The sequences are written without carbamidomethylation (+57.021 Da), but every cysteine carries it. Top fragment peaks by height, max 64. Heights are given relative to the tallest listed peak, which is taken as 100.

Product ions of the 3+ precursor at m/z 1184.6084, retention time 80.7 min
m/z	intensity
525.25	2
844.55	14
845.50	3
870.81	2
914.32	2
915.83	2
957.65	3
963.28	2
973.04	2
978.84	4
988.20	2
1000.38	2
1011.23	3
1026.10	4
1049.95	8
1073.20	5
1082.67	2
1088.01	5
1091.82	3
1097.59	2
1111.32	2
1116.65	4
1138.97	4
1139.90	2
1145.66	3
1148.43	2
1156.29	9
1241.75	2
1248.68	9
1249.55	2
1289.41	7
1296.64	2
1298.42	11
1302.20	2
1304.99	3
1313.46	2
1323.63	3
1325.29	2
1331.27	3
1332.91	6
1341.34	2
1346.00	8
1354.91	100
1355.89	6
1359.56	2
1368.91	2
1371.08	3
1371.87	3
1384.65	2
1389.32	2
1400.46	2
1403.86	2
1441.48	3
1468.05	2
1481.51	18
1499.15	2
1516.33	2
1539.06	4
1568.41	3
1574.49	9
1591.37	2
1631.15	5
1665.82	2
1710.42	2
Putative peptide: WNTEDKVSHVSTGGGASLELLEGKVLPGVDALSSV (99%)
Mods: none
Formula: C155H251N41O54
Calculated monoisotopic mass: 3550.8155 Da
Precursor mass error: -3.4 ppm
Intensity explained: 65%
Bond coverage: 12 of 34
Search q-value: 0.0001
From protein: Phosphoglycerate kinase (PGK, P51903)
Location: 383-417
Precursor neutral mass: 3550.803 Da
Stretches of unproven order: W1-H9, V10-L18, G23-K24, P27-V29, S33-V35
Interpreted peaks:
525.25	2	none
844.55	14	y9
845.50	3	y9 M+1
870.81	2	none
914.32	2	b18 2+
915.83	2	none
957.65	3	y10
963.28	2	none
973.04	2	none
978.84	4	b19 2+
988.20	2	none
1000.38	2	none
1011.23	3	none
1026.10	4	none
1049.95	8	b31 3+
1073.20	5	none
1082.67	2	none
1088.01	5	none
1091.82	3	b21 2+
1097.59	2	b9
1111.32	2	none
1116.65	4	none
1138.97	4	none
1139.90	2	none
1145.66	3	none
1148.43	2	none
1156.29	9	b22 2+
1241.75	2	none
1248.68	9	b24 2+
1249.55	2	none
1289.41	7	b25-H2O 2+
1296.64	2	none
1298.42	11	b25 2+
1302.20	2	none
1304.99	3	none
1313.46	2	none
1323.63	3	none
1325.29	2	none
1331.27	3	none
1332.91	6	none
1341.34	2	none
1346.00	8	b26-H2O 2+
1354.91	100	b26 2+
1355.89	6	none
1359.56	2	none
1368.91	2	none
1371.08	3	none
1371.87	3	none
1384.65	2	none
1389.32	2	none
1400.46	2	none
1403.86	2	none
1441.48	3	none
1468.05	2	none
1481.51	18	b29 2+
1499.15	2	none
1516.33	2	none
1539.06	4	b30 2+
1568.41	3	none
1574.49	9	b31 2+
1591.37	2	none
1631.15	5	b32 2+
1665.82	2	none
1710.42	2	none

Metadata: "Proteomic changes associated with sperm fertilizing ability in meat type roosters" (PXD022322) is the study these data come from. Source organism: Gallus gallus. The sample was digested using trypsin. Instrument of acquisition: LTQ Orbitrap Velos. Fragment masses are of low resolution, good to about 0.5 m/z.